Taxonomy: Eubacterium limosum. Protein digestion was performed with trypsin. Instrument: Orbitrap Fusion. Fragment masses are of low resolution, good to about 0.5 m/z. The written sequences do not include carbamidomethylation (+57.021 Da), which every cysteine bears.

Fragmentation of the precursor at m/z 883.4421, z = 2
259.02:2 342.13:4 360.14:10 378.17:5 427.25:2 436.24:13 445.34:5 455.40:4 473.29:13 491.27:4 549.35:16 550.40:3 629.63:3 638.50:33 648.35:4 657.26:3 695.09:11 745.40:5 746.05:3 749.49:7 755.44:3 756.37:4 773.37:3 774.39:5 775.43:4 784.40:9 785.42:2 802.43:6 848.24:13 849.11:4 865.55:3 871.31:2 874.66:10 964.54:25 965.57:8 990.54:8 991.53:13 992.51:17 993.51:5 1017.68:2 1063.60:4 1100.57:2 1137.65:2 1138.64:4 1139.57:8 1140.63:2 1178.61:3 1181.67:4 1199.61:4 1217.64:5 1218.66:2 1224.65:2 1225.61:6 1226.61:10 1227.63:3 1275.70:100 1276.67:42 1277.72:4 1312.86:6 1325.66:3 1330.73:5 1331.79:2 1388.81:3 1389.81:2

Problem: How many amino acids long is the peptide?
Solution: Its length is 15 residues.

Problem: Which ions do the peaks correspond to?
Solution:
y11	1275.70
y11 M+1	1276.67
y11++	638.50
y8	964.54
y4	549.35
y3	436.24
b4-H2O	473.29
y12++	695.09
b3-H2O	360.14
parent-H2O++	874.66
b7-H2O	784.40
y8 M+1	965.57
y6	749.49
b7	802.43
b12-H2O	1312.86
b11	1217.64
b3	378.17
y13++	745.40
b12	1330.73
b11-H2O	1199.61
b4	491.27
y5	648.35
y9	1063.60
y12	1388.81
y4 M+1	550.40
y10	1178.61
b9	1017.68
b12 M+1	1331.79
b10-H2O	1100.57
y12 M+1	1389.81
b11 M+1	1218.66
b7-H2O M+1	785.42

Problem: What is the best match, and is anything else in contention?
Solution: EFTLPDVSQTVICTR
Chance of being right: 99%
Not ruled out: n/a

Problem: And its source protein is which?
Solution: Precorrin-4 C(11)-methyltransferase (cobM, A0AAC9QUW2), residues 125 to 139 (shared; other genes: 1).

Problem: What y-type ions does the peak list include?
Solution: y3, y4, y5, y6, y8, y9, y10, y11, y12 and y13.

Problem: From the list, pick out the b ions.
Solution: b3, b4, b7, b9, b11 and b12.

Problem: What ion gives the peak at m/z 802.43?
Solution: m/z 802.43 = b7; the first 7 residues (EFTLPDV), charge 1+.